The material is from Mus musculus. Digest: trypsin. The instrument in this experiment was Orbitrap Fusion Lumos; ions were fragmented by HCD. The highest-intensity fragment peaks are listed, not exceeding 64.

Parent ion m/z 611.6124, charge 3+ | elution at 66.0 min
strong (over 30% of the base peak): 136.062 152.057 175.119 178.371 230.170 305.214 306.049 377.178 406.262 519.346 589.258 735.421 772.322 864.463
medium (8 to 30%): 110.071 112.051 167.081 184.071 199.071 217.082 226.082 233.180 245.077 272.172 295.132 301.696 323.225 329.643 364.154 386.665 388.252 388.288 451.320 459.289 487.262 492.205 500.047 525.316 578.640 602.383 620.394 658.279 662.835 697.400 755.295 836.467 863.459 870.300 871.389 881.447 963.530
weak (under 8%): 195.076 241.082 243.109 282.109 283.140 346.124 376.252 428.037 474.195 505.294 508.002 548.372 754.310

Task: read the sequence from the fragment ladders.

The precursor appears at m/z 611.6124 with charge 3+; its neutral mass is 1831.815 Da.

Stepping through the y ions from the C-terminus, beginning from water plus a proton (19.018):
y1 175.119: +156.101 = R
y3 377.178: +202.059 = a gap, perhaps A + M, or D + S
y4 492.205: +115.027 = D
y5 589.258: +97.053 = P
y? 870.300: +281.042 = an open gap
End of the y ladder to MH+: 962.52 = an open gap

b-ion series, N-terminus onward, starting at 1.007 (a proton):
b1 406.262: +405.255 = T with the terminal +304.21
b2 519.346: +113.084 = L/I
b3 620.394: +101.048 = T
b4 735.421: +115.027 = D
b5 864.463: +129.042 = E
b6 963.530: +99.067 = V

Combined: [TMTpro]-TLTDEV<281.042>PD<202.059>R. These steps give only the mass of each gap. Any L could be I.

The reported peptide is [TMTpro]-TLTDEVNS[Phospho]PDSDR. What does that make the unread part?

The gap of 281.042 is NS[Phospho], calculated 281.041.
The gap of 202.059 is SD, calculated 202.059.
Whole peptide: calculated 1831.816 Da, measured 1831.815.

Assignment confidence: 99%
Fragment ions:
y1 175.119
int(TD-H2O) 199.071
int(TD) 217.082
int(DE) 245.077
y5 2+ 295.132
tag ion 305.214
y6-H3PO4 2+ 329.643
int(TDE) 346.124
y3 377.178
y7-H3PO4 2+ 386.665
b1 406.262
y4-H2O 474.195
y4 492.205
b2 519.346
y5 589.258
b3-H2O 602.383
b3 620.394
y6-H3PO4 658.279
b4 735.421
y7-H3PO4 772.322
a5 836.467
b5 864.463
y7 870.300
y8-H3PO4 871.389
b6 963.530